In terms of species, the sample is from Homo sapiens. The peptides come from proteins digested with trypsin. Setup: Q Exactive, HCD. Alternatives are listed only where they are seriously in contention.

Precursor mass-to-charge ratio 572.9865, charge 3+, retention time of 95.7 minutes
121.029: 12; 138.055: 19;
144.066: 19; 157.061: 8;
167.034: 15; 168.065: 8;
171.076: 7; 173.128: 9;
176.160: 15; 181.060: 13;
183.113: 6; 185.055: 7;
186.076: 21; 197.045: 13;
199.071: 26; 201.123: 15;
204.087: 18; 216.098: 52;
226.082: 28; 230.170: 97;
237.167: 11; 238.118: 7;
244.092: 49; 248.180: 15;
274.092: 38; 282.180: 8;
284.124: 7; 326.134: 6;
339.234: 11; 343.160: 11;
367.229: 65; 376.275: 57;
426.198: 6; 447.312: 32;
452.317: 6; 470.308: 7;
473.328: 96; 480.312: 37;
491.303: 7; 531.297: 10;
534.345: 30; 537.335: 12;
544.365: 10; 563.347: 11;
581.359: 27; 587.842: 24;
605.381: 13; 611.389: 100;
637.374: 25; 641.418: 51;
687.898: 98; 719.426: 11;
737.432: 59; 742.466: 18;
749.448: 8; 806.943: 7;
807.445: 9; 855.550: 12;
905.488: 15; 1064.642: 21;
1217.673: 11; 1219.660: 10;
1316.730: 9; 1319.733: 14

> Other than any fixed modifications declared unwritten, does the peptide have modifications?
Yes, record a TMT 6/10/11-plex tag on K14.

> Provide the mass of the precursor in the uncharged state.
That works out to 1715.938 Da: (m/z − 1.00728) × 3.

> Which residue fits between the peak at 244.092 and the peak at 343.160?
The gap is 99.068, which matches valine (V), residue mass 99.068.

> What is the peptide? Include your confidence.
- NEVTVLRGENASAK(+229.16) (0.99)

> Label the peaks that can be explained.
- y(11)++, 687.898
- tag ion, 230.170
- y(12)++, 737.432
- y(1), 376.275
- a(2), 216.098
- b(2), 244.092
- y(2), 447.312
- y(3), 534.345
- b(2)-H2O, 226.082
- y(10)++, 637.374
- y(9)++, 587.842
- y(7), 905.488
- y(4), 605.381
- b(3), 343.160
- y(5), 719.426
- y(8)++, 531.297
- internal TVLR, 470.308
- b(4)-H2O, 426.198
- b(3)-NH3, 326.134

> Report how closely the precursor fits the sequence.
By calculation the m/z is 572.9862, which means an error of +0.4 ppm.

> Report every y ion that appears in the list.
y1, y2, y3, y4, y5, y7, y8, y9, y10, y11 and y12.

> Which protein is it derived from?
CAP-Gly domain-containing linker protein 1 (CLIP1, P30622), residues 1254 to 1267.